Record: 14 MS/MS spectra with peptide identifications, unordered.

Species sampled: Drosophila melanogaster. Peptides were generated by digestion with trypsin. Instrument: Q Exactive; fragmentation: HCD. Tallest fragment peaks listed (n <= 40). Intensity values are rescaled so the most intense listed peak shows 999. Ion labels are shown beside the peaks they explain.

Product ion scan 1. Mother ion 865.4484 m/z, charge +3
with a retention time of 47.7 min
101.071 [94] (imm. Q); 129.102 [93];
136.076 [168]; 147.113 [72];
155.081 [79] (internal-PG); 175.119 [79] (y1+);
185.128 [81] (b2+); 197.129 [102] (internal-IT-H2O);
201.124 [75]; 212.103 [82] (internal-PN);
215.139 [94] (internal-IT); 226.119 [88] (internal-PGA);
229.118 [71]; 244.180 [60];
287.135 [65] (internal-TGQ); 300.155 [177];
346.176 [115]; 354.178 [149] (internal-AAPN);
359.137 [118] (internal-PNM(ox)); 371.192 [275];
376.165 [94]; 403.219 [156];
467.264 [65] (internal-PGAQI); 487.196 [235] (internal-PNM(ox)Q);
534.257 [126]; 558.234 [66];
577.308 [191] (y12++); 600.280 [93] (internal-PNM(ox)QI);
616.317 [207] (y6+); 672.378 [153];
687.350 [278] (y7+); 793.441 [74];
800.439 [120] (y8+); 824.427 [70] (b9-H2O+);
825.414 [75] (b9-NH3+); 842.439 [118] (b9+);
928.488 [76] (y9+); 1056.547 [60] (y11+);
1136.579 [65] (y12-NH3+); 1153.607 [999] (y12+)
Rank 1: AITGQQTAAPNM(ox)QIPGAQIAGGAQQR, probability 90%
Chemical formula: C107H180N36O37S; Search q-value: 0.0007; Protein match: Polyadenylate-binding protein (pAbp, P21187)

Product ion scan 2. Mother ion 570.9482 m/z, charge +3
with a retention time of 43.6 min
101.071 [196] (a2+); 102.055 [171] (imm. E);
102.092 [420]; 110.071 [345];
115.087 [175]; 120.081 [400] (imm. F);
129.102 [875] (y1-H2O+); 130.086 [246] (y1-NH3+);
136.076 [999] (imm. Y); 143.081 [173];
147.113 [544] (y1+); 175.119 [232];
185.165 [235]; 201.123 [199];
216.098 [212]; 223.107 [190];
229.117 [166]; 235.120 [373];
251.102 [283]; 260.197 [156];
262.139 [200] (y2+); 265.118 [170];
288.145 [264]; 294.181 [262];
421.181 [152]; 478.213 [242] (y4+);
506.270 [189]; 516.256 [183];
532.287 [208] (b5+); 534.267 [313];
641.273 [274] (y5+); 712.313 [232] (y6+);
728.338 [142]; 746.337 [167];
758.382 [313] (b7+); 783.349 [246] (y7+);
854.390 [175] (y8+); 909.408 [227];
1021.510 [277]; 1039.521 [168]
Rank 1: AGQKFPEVAAAYSEDK, probability 99%
Chemical formula: C76H115N19O26; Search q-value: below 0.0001; Protein match: Peptidyl-prolyl cis-trans isomerase (Dmel\CG11858, Q9VBU4)

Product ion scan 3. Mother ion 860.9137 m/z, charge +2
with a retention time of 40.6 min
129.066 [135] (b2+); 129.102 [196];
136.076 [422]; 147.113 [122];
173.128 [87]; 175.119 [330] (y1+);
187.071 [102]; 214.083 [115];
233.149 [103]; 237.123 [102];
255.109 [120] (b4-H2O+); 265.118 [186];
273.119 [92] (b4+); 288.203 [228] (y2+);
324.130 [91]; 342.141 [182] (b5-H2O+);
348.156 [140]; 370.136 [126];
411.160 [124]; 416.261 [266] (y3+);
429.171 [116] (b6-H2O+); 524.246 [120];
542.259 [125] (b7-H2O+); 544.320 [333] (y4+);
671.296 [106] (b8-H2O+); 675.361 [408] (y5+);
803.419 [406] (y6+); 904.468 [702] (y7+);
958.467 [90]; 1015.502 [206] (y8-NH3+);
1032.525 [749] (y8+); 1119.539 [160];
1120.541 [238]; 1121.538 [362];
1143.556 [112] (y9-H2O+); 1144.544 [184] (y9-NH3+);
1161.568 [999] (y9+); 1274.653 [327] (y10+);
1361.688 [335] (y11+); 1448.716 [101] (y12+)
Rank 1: AGSGSSLEQTQMQQLR, probability 99%
Chemical formula: C68H117N23O27S; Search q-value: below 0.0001; Protein match: Nuclear pore protein (Nup93-2, Q9VFE7)

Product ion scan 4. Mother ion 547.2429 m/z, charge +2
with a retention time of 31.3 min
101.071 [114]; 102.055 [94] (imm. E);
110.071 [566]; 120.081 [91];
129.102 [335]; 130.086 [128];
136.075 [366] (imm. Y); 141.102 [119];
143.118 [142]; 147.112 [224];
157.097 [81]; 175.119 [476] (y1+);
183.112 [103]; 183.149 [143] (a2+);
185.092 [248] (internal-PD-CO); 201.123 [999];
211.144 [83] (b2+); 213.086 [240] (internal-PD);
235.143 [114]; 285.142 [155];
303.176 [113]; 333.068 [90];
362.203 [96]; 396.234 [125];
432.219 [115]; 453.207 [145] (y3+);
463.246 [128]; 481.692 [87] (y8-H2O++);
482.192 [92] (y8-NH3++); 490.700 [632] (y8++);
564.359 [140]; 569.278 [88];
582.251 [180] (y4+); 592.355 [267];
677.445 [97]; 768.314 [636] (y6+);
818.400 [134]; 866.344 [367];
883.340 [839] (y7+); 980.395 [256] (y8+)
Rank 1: LPDGEEYDR, probability 99%
Chemical formula: C46H68N12O19; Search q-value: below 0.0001

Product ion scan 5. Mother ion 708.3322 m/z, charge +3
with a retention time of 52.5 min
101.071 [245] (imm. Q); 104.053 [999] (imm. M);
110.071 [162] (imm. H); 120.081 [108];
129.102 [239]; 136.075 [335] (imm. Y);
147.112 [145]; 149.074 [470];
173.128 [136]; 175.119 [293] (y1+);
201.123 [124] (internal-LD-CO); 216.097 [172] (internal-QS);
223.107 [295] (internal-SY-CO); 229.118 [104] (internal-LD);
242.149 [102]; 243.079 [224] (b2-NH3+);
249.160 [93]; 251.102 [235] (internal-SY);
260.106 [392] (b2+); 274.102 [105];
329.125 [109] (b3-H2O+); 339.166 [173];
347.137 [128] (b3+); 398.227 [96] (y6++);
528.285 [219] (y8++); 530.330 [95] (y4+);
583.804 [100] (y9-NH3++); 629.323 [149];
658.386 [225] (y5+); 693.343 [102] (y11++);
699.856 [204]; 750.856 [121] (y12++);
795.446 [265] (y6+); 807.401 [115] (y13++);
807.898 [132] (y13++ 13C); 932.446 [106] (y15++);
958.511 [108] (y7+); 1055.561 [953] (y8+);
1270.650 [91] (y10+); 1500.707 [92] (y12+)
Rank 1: MQSYLDDSQPYHQEIIR, probability 99%
Chemical formula: C92H139N25O31S; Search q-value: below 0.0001

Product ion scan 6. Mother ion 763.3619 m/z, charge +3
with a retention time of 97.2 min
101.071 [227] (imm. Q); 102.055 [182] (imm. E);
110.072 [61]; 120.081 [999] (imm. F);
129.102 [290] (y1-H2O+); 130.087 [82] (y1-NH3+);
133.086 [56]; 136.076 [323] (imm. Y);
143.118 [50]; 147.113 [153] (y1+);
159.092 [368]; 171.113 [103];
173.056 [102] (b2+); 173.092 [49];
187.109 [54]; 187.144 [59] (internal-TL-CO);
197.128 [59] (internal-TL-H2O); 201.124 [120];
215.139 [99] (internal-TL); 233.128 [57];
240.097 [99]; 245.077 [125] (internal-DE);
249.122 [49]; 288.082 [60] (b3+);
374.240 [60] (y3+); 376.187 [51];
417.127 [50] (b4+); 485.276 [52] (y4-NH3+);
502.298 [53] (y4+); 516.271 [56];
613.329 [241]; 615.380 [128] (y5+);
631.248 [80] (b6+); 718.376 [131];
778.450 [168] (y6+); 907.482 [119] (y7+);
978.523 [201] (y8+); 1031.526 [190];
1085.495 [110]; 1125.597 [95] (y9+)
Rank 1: DGDETLFEQQFAEYLQNLK, probability 99%
Chemical formula: C102H150N24O36; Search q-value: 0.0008; Protein match: Transient receptor potential cation channel protein painless (pain, Q9W0Y6)

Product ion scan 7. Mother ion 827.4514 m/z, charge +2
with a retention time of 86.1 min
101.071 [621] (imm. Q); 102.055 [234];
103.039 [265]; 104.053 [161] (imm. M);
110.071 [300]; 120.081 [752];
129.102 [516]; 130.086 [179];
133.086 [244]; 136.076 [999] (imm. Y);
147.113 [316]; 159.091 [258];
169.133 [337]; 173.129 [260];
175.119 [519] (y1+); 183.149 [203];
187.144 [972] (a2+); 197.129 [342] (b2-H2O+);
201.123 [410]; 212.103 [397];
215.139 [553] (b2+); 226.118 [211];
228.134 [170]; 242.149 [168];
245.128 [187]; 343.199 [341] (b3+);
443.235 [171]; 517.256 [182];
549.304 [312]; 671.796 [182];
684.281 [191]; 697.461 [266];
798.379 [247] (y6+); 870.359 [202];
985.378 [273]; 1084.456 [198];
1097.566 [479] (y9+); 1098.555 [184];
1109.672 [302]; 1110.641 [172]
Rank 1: TIQTISLVTYLMDR, probability 90%
Chemical formula: C73H124N18O23S; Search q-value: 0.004; Protein match: ATP-dependent helicase brm (brm, P25439)

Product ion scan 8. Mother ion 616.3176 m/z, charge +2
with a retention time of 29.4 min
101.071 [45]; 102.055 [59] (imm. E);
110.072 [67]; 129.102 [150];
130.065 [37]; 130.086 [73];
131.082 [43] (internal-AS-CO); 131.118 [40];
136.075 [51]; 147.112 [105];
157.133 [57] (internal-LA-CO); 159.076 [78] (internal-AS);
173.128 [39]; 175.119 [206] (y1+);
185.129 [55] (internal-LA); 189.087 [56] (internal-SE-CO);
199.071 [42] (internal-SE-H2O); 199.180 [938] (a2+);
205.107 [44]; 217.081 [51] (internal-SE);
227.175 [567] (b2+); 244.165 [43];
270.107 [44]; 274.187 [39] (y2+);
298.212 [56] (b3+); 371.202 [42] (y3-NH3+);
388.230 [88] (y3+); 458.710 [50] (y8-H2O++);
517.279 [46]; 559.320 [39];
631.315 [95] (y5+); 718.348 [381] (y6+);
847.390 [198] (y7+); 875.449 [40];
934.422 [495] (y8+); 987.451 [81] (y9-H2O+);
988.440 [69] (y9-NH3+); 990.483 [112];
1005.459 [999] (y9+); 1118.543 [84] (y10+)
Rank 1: LLASESNENVR, probability 99%
Chemical formula: C50H86N16O20; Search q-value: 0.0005; Protein match: SD01637p (Paip1, Q7K581)

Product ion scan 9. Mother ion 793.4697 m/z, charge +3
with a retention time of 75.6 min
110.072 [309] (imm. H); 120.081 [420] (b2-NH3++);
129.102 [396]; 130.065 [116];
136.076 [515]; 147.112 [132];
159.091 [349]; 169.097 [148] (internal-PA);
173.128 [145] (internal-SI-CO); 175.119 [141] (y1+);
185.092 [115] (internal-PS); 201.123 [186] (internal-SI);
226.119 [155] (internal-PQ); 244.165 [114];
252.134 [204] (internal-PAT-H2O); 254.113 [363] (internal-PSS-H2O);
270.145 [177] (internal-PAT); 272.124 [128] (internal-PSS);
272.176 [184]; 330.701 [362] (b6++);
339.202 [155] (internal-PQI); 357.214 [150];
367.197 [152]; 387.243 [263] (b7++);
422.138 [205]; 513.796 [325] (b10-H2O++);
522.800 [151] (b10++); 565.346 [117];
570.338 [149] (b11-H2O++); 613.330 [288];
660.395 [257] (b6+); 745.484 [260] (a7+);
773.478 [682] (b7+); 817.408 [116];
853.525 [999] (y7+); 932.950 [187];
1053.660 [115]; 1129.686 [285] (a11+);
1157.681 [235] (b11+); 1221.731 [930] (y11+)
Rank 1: VRPVAHIPSSIPATVPQILINR, probability 90%
Chemical formula: C108H184N32O28; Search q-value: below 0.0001

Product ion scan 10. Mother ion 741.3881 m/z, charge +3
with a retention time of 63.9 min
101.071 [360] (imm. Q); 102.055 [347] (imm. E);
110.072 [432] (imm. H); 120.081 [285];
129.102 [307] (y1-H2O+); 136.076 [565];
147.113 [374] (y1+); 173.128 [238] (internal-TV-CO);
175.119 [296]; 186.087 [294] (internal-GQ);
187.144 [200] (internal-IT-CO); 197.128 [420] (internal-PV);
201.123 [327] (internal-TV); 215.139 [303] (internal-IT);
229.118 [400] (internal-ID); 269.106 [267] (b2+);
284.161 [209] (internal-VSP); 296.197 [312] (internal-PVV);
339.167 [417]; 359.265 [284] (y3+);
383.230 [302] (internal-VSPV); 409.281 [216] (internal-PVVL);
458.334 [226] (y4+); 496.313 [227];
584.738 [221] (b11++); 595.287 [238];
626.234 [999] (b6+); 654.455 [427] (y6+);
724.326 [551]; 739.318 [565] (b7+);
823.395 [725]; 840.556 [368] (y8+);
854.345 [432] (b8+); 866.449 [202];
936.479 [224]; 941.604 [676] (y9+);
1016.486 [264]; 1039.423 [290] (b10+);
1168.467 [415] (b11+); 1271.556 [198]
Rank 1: HMDGGQIDGQEITVSPVVLVK, probability 99%
Chemical formula: C96H160N26O32S; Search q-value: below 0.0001; Protein match: LD23870p (RnpS1, Q9VHC0)

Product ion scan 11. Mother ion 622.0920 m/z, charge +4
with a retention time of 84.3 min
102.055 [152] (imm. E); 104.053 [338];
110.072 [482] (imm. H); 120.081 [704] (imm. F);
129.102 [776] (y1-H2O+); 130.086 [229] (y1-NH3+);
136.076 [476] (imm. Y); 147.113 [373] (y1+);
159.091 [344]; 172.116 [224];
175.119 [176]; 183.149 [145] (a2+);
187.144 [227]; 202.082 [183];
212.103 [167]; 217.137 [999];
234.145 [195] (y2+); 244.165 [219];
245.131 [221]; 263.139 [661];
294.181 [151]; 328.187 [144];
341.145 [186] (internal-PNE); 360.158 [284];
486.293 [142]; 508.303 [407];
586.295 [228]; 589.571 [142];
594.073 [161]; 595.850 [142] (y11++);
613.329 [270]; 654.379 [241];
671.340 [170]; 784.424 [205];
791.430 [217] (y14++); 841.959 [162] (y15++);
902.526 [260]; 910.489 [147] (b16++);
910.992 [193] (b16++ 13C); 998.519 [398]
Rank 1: LPNELVHTYLDTIGRPVVSFSK, probability 90%
Chemical formula: C114H181N29O33; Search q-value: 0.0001

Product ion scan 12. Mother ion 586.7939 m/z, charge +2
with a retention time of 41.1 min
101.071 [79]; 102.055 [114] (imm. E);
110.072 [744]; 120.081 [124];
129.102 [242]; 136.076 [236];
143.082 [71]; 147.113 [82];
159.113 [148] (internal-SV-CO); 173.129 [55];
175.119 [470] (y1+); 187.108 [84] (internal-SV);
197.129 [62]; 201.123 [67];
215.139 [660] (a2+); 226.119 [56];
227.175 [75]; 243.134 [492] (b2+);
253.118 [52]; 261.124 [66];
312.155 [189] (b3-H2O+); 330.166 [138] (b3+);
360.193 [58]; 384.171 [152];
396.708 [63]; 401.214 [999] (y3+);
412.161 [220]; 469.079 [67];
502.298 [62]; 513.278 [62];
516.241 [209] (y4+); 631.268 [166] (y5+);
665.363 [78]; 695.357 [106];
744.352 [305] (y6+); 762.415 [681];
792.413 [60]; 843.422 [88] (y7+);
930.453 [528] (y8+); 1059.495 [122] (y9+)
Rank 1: IESVLDDPER, probability 99%
Chemical formula: C49H81N13O20; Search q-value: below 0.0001; Protein match: 3-hydroxy-3-methylglutaryl-coenzyme A reductase (Hmgcr, P14773)

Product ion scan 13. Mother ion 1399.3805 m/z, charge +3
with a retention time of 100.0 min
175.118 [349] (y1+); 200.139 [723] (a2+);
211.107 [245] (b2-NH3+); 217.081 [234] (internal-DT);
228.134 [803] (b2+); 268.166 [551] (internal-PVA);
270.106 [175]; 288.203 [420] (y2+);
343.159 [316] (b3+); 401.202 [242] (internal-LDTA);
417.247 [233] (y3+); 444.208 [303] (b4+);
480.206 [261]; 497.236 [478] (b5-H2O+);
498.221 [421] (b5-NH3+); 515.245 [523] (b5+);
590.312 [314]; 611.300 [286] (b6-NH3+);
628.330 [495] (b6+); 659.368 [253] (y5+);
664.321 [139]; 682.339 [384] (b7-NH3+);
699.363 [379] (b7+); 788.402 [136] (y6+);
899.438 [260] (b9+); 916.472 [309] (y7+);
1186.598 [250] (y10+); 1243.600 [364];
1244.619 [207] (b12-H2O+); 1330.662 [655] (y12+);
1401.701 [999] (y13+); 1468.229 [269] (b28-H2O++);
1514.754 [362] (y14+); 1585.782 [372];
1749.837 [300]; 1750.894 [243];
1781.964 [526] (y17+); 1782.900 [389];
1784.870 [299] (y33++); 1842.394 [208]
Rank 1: NLDTALAAESYLTQELEHLSSQPVAIASGGNVQELEELR, probability 90%
Chemical formula: C180H291N49O66; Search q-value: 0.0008; Protein match: IP13307p (CG15415, Q4V527)

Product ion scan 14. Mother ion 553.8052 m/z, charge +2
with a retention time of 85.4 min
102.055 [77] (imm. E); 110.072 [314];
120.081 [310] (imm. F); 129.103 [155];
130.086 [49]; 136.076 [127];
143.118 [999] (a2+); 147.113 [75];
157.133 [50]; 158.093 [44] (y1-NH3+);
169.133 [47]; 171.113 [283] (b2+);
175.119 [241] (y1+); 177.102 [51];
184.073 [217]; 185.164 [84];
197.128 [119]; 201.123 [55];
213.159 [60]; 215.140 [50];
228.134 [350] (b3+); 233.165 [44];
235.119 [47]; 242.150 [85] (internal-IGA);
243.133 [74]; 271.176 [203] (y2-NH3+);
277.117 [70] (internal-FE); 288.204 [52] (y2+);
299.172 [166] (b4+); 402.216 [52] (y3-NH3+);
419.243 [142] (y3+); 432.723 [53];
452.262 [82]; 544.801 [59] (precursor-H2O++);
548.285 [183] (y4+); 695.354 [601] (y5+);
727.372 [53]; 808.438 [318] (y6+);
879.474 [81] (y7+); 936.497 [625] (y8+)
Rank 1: GIGAIFEMLR, probability 99%
Chemical formula: C50H83N13O13S; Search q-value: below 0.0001; Protein match: Pre-mRNA-splicing factor CWC22 homolog (ncm, Q9VJ87)